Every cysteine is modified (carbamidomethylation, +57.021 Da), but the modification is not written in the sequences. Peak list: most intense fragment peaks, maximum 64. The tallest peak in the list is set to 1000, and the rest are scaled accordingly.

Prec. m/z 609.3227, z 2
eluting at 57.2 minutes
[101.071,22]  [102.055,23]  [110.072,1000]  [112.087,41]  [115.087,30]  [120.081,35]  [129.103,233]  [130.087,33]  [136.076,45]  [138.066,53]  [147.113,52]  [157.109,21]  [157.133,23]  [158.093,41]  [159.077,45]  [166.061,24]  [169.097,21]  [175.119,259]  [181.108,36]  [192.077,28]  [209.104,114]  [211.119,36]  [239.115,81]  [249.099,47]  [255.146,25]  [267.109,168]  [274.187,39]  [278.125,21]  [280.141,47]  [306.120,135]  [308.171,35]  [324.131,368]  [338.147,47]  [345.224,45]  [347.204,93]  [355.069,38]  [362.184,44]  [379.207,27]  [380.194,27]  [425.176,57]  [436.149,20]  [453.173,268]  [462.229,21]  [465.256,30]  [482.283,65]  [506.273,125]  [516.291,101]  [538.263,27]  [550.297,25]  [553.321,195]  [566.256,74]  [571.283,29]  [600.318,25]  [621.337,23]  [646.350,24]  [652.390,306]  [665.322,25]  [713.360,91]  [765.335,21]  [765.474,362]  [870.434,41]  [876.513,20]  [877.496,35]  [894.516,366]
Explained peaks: y1 +R = 175.119, y2 +V = 274.187, y3 +A = 345.224, y4 +H = 482.283, y5 +A = 553.321, y6 +V = 652.390, y7 +I = 765.474, y8 +E = 894.516, y9²⁺ +H = 516.291, b3 +DAH = 324.131, b4 +E = 453.173, b5 +I = 566.256, b6 +V = 665.322, y1-H2O = 157.109, y1-NH3 = 158.093, y4-NH3 = 465.256, y8-H2O = 876.513, y8-NH3 = 877.496, b3-H2O = 306.120, a2 = 159.077, a4 = 425.176, a5 = 538.263, p-H2O²⁺ = 600.318, int(AH-CO) = 181.108, int(AH) = 209.104, int(HE-CO) = 239.115, int(HE-H2O) = 249.099, int(HE) = 267.109, int(AHA) = 280.141, int(VAH) = 308.171, int(AHE) = 338.147, int(HEI-H2O) = 362.184, int(VAHA) = 379.207, int(HEI) = 380.194, immonium E = 102.055, immonium H = 110.072, immonium R-NH3 = 112.087
Sequence: DAHEIVAHAVR [0.99]
Formula: C52H84N18O16; Error: -0.3 ppm; Intensity explained: 79%; Backbone bonds with an ion: 9 of 10; Protein match: Argininosuccinate lyase (argH, Q7WJI7); Position in protein: 397-407; Taxon: Bordetella bronchiseptica; Neutral mass: 1216.631 Da

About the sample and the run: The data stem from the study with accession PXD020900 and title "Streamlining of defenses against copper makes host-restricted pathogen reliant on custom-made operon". The origin of the sample is Bordetella bronchiseptica. Sample details: material: cells; medium: Stainer-Scholte medium. Protein digestion was performed with trypsin. Instrument used: Q Exactive.